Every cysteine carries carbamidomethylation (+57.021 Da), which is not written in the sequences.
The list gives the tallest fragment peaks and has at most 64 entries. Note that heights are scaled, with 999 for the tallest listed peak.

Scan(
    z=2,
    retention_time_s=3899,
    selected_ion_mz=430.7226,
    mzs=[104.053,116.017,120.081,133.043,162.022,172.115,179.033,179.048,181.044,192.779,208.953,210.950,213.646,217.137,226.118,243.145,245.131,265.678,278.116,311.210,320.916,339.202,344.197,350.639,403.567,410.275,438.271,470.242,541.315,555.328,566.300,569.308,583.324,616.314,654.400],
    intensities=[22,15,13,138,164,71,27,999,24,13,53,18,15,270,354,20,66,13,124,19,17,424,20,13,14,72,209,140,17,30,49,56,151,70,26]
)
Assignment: MLPQLVC
Certainty: 90%
Alternative assignments: none
Molecular formula: C37H65N9O10S2 | Mass error: +1.2 ppm | Backbone bonds with an ion: 4 of 6 | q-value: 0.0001 | Termini: one end was not made by the enzyme | Order not shown by the fragments: M1-L2, P3-Q4
Labelled peaks: y1 at 179.048 | y2 at 278.116 | y5 at 616.314 | b2 at 245.131 | b4 at 470.242 | b5 at 583.324 | b5-NH3 at 566.300 | a2 at 217.137 | a5 at 555.328 | internal PQ at 226.118 | internal LPQ at 339.202 | internal PQLV at 438.271 | M immonium at 104.053 | C(cam) immonium at 133.043

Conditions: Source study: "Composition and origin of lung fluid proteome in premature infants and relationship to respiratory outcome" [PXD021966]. The analysed material came from Homo sapiens. The sample: material: tracheal aspirate; clinical group: intubated premature infant with lung injury. For digestion, trypsin was used. Instrument: Q Exactive, HCD.